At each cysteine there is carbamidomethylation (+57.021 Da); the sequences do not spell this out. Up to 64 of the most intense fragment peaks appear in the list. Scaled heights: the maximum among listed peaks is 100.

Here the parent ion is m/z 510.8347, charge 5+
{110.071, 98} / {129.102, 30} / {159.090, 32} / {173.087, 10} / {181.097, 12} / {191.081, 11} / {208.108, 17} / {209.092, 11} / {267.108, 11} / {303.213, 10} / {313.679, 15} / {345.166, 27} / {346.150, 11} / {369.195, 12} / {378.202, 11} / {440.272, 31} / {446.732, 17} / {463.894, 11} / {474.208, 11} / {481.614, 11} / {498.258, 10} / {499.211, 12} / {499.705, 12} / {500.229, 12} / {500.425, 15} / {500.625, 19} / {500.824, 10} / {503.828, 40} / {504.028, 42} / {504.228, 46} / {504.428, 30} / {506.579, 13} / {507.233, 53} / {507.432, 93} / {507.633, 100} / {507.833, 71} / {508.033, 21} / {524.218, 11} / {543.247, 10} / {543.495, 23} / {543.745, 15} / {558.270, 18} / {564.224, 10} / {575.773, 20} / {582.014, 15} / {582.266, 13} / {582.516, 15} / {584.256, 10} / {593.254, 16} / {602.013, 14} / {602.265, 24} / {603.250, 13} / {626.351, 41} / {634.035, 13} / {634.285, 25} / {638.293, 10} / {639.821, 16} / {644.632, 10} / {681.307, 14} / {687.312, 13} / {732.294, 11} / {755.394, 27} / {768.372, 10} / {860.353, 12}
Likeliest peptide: QPHQEEEHEQKEEHEWHRK, 0.99
Mass error: -2.4 ppm; Explained intensity: 66%; Bond coverage: 10 of 18; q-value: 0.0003; Measured neutral mass: 2549.137 Da; Residues the ladder does not order: Q1-Q4, E9-Q10, R18-K19
Fragment matches:
y2: 303.213
y3: 440.272
y4: 626.351
y4^2: 313.679
y5: 755.394
y5^2: 378.202
y6^2: 446.732
y8^2: 575.773
y9^2: 639.821
y11^2: 768.372
y12^3: 558.270
y15^3: 687.312
y1-H2O: 129.102
y5-H2O^2: 369.195
b2-H2O: 208.108
b2-NH3: 209.092
b3-H2O: 345.166
b3-NH3: 346.150
b3-H2O^2: 173.087
b4-NH3: 474.208
b5-H2O: 602.265
b5-NH3: 603.250
b6-NH3: 732.294
b7-H2O: 860.353
b8-H2O^2: 499.211
b8-NH3^2: 499.705
b9-NH3^2: 564.224
parent-H2O^5: 507.233
parent-NH3^5: 507.432
parent^4: 638.293
internal EH: 267.108
imm. H: 110.071
imm. W: 159.090
parent-NH3^5+i: 507.633
parent-NH3^5+2i: 507.833
parent-NH3^5+3i: 508.033

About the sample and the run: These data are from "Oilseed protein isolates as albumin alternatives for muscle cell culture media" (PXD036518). Recorded for this sample: organism: Glycine max; material: soybean protein isolate; extract: alkaline extraction, acid precipitation, soluble at pH 7.2, ultrafiltration 3 kDa. The digest was prepared with trypsin. The instrument in this experiment was Orbitrap Exploris 480; ions were fragmented by HCD.